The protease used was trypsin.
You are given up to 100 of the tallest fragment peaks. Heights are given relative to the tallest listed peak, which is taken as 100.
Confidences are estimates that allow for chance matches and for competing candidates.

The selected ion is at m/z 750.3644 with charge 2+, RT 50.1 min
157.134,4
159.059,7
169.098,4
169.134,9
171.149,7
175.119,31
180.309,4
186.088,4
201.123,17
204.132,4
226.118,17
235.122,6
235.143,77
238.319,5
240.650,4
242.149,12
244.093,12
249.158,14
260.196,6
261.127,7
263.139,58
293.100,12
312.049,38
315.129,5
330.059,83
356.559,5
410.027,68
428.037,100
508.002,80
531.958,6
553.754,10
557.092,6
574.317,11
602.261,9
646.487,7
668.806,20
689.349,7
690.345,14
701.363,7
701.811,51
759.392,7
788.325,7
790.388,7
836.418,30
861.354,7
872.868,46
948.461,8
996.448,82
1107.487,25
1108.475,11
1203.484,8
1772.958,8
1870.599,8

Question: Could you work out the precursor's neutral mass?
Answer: 1498.714 Da, found by subtracting 1.00728 from the m/z and multiplying the difference by 2.

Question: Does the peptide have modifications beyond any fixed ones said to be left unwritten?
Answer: Yes (carbamidomethylation on C5).

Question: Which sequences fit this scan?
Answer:
1) VYLQC[Carbamidomethyl]FDANELK [confident]

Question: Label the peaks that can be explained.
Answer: {"235.143": "a2", "260.196": "y2", "263.139": "b2", "315.129": "internal ANE", "553.754": "y9-H2O^2+", "574.317": "y5", "689.349": "y6", "836.418": "y7", "996.448": "y8", "1107.487": "y9-NH3"}

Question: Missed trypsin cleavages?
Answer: Count: 0.

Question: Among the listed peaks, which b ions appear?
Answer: b2.

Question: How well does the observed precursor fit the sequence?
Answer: The theoretical value, m/z 750.3636, yields a relative error of +1.1 ppm.

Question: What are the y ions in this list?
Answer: y2, y5, y6, y7 and y8.